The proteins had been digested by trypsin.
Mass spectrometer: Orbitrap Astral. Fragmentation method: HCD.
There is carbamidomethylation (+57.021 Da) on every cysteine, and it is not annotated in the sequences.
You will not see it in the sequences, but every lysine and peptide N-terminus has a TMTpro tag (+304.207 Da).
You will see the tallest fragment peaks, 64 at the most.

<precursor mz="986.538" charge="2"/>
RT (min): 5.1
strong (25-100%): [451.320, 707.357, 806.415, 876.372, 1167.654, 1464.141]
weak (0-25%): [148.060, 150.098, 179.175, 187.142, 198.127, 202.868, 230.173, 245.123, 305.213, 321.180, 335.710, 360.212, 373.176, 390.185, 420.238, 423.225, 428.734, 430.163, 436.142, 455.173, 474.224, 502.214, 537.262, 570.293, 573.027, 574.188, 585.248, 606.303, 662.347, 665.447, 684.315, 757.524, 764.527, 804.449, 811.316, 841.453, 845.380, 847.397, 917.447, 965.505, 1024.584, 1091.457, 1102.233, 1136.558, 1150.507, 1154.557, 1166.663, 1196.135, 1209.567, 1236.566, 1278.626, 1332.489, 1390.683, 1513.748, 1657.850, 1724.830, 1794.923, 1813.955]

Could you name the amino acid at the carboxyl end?
K, lysine.

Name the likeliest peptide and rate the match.
DGETVESGEVTIK
ID confidence: 99%

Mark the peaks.
305.213 = intact tag | 420.238 = b1 | 451.320 = y1 | 606.303 = b3 | 665.447 = y3 | 707.357 = b4 | 764.527 = y4 | 806.415 = b5 | 917.447 = b6-H2O | 1166.663 = y8 | 1390.683 = b11-H2O

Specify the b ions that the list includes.
b1, b3, b4 and b5.

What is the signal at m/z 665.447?
That peak, m/z 665.447, is y3: the last 3 residues (TIK), charge 1+.